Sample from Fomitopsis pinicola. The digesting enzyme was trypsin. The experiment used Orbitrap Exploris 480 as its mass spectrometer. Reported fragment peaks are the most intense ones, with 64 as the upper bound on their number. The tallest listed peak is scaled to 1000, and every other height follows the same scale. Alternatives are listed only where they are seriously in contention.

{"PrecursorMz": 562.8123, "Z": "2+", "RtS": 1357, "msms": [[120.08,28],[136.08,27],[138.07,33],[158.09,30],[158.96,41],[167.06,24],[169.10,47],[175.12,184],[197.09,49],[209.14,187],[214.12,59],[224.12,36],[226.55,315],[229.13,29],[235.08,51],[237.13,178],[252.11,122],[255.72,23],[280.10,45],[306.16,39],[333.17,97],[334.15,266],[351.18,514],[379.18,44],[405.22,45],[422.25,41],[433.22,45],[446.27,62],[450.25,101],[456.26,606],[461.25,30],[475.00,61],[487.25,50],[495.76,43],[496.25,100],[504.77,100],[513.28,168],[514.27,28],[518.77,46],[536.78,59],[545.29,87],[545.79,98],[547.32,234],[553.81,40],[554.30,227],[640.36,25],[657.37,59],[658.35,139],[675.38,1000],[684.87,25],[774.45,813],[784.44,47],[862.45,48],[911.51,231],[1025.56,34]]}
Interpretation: VNHVQTSLAR
Probability correct: 0.99
Competing matches: none found
Modified residues: none
Intensity explained: 80%
Cleavages seen: 7 of 9
Measured neutral mass: 1123.610 Da
Specificity: one end was not made by the enzyme
Matched peaks:
175.12  y1
446.27  y4
547.32  y5
675.38  y6
774.45  y7
911.51  y8
456.26  y8++
1025.56  y9
513.28  y9++
214.12  b2
351.18  b3
450.25  b4
158.09  y1-NH3
229.13  y2-NH3
657.37  y6-H2O
658.35  y6-NH3
504.77  y9-NH3++
197.09  b2-NH3
333.17  b3-H2O
334.15  b3-NH3
433.22  b4-NH3
862.45  b8-NH3
422.25  a4
553.81  precursor-H2O++
554.30  precursor-NH3++
209.14  HV-CO internal
224.12  NH-CO internal
237.13  HV internal
252.11  NH internal